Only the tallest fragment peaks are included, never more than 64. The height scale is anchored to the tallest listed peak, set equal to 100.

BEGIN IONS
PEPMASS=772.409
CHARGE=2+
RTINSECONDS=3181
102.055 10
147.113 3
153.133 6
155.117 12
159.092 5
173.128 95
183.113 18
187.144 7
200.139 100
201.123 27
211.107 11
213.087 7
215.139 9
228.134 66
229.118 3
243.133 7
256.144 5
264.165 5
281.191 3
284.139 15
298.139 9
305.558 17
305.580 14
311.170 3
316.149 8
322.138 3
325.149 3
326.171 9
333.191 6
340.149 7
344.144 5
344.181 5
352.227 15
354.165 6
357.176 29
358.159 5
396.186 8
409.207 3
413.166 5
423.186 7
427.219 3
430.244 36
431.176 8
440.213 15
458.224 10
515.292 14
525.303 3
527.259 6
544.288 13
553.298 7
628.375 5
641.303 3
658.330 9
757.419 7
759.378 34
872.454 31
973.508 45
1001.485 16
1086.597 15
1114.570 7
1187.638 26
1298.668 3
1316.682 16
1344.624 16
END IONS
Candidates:
  NLETLTLTNNPWK (confident, 99%)
Modifications: none
Monoisotopic mass: 1542.8042 Da
Explained intensity: 62%
Bond coverage: 11 of 12
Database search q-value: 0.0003
Species: Mus musculus
Precursor neutral mass: 1542.803 Da
Cleavage: one end was not made by the enzyme
Residues the ladder does not order: N1-L2
Ions assigned: 200.139 [a2], 228.134 [b2], 973.508 [y8], 430.244 [y3], 759.378 [y6], 872.454 [y7], 357.176 [b3], 1187.638 [y10], 1316.682 [y11], 1086.597 [y9], 440.213 [b4-H2O], 284.139 [PW internal], 544.288 [y4], 211.107 [b2-NH3], 102.055 [immonium E], 458.224 [b4], 215.139 [TL internal], 658.330 [y5], 326.171 [LET-H2O internal], 243.133 [LE internal], 1114.570 [b10], 340.149 [b3-NH3], 553.298 [b5-H2O], 187.144 [TL-CO internal], 527.259 [y4-NH3], 333.191 [y2], 344.181 [LET internal], 159.092 [immonium W], 256.144 [PW-CO internal], 1298.668 [y11-H2O], 147.113 [y1], 641.303 [y5-NH3]

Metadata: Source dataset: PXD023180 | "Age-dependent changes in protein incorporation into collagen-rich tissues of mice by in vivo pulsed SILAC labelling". The sample derives from Mus musculus. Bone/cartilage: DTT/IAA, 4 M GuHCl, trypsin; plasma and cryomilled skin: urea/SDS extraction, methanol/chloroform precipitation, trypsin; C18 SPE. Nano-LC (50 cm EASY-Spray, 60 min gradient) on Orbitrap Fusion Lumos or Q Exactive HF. The digestion used trypsin. How were the ions fragmented? By HCD.